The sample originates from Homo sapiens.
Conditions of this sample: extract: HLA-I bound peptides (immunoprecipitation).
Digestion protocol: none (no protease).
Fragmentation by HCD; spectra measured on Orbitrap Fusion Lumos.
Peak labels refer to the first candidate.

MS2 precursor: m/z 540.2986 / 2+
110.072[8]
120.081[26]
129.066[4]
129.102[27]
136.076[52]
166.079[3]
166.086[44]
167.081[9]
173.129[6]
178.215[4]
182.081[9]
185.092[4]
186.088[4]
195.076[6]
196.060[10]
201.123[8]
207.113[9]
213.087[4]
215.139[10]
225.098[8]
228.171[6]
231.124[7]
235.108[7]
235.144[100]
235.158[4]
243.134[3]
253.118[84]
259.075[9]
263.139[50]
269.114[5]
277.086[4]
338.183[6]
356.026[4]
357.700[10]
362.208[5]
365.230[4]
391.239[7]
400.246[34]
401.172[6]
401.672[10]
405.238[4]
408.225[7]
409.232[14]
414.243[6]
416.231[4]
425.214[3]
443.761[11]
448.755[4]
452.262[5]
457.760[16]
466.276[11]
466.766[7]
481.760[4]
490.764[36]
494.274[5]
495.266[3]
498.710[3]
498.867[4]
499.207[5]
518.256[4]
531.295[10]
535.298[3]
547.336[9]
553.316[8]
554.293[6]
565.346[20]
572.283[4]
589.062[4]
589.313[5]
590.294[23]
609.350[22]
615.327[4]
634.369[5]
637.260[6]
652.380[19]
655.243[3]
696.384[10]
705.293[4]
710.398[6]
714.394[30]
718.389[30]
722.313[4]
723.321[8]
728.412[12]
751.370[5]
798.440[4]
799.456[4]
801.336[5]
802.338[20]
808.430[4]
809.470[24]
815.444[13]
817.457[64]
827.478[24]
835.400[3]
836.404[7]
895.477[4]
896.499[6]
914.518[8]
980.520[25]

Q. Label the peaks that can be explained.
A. 166.086 y1 | 253.118 y2 | 590.294 y5 | 718.389 y6 | 817.457 y7 | 409.232 y7^2 | 980.520 y8 | 490.764 y8^2 | 263.139 b2 | 362.208 b3 | 714.394 b6 | 357.700 b6^2 | 827.478 b7 | 414.243 b7^2 | 914.518 b8 | 457.760 b8^2 | 235.108 y2-H2O | 572.283 y5-H2O | 481.760 y8-H2O^2 | 609.350 b5-H2O | 696.384 b6-H2O | 809.470 b7-H2O | 405.238 b7-H2O^2 | 896.499 b8-H2O | 448.755 b8-H2O^2 | 235.144 a2 | 531.295 p-H2O^2 | 173.129 int. SI-CO | 201.123 int. SI | 225.098 int. HS | 228.171 int. VK | 338.183 int. HSI | 365.230 int. VKH | 425.214 int. HSIS | 452.262 int. VKHS | 466.276 int. KHSI | 110.072 imm(H) | 120.081 imm(F) | 136.076 imm(Y)

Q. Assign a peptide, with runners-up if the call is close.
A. {"VYVKHSISF": "99%"}

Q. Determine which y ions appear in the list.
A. y1, y2, y5, y6, y7 and y8.